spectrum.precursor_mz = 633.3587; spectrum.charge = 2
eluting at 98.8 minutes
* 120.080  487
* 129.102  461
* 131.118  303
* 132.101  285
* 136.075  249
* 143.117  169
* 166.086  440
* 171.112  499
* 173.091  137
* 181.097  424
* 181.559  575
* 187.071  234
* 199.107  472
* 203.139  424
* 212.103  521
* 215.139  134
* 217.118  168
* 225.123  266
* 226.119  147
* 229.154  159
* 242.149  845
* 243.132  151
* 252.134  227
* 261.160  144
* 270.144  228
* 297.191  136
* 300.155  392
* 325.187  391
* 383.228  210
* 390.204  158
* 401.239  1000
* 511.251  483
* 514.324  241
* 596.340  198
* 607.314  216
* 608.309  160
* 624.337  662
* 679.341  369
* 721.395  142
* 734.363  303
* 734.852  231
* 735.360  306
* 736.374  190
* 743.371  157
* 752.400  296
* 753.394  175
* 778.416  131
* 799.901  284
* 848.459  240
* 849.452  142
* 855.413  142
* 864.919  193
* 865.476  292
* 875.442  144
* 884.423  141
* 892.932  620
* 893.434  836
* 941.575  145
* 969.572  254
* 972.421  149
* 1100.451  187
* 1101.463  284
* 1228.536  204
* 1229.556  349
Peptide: IQPNIGELPTAL
Reliability: 90%
PTMs: none | Calculated mass: 1264.7027 Da | Mass error: +0.1 ppm | Share of listed intensity explained: 34% | Bond coverage: 5 of 11 | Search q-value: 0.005 | Organism: Homo sapiens | Measured neutral mass: 1264.703 Da
Fragment matches: y1+ at 132.10; y2+ at 203.14; b2-NH3+ at 225.12; b2+ at 242.15; internal-PTA-H2O at 252.13; internal-PTA at 270.14; internal-IGE at 300.16; internal-PNI at 325.19; y4-H2O+ at 383.23; y4+ at 401.24; internal-PNIGE at 511.25; y5+ at 514.32; internal-PNIGEL at 624.34; b7-NH3+ at 735.36; b7+ at 752.40; b8+ at 865.48

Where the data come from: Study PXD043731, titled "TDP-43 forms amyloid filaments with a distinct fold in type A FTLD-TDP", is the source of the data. Taxonomy: Homo sapiens. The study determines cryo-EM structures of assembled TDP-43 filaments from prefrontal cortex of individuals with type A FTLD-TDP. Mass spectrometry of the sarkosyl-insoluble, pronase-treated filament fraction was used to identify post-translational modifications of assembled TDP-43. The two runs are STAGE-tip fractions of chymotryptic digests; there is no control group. The digesting enzyme was chymotrypsin. Spectra were acquired by HCD fragmentation; the instrument was Orbitrap Eclipse.